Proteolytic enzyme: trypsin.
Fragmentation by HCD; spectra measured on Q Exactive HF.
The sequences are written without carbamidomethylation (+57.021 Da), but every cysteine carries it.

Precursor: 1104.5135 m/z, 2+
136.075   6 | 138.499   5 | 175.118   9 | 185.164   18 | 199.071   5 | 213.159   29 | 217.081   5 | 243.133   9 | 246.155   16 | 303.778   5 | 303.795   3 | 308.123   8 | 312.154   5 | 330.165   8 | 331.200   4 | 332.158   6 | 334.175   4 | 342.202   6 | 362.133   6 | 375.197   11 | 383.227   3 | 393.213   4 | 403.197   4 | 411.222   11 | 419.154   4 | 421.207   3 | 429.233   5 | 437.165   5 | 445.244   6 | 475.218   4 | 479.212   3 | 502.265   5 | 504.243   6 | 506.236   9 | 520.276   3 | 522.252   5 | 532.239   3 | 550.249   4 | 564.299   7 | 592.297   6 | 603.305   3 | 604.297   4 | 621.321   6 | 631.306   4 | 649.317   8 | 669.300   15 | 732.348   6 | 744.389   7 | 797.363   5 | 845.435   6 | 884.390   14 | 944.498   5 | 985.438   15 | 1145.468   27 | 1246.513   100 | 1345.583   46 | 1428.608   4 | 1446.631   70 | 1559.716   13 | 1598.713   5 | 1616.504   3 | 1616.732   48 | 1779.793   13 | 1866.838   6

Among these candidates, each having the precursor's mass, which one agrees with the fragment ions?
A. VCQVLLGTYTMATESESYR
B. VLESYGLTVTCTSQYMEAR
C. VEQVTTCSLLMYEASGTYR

Option B, VLESYGLTVTCTSQYMEAR.

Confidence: 0.99
Marked peaks:
  175.118 y1 +R
  246.155 y2 +A
  375.197 y3 +E
  506.236 y4 +M
  669.300 y5 +Y
  797.363 y6 +Q
  884.390 y7 +S
  985.438 y8 +T
  1145.468 y9 +C
  1246.513 y10 +T
  1345.583 y11 +V
  1446.631 y12 +T
  1559.716 y13 +L
  1616.732 y14 +G
  1779.793 y15 +Y
  1866.838 y16 +S
  213.159 b2 +VL
  342.202 b3 +E
  429.233 b4 +S
  592.297 b5 +Y
  649.317 b6 +G
  1428.608 y12-H2O
  1598.713 y14-H2O
  411.222 b4-H2O
  631.306 b6-H2O
  744.389 b7-H2O
  845.435 b8-H2O
  944.498 b9-H2O
  185.164 a2
  564.299 a5
  621.321 a6
  199.071 internal-ES-H2O
  217.081 internal-ES
  243.133 internal-LE
  308.123 internal-SYG
  312.154 internal-LES-H2O
  330.165 internal-LES
  334.175 internal-YGL
  421.207 internal-SYGL
  437.165 internal-ESYG
  136.075 imm(Y)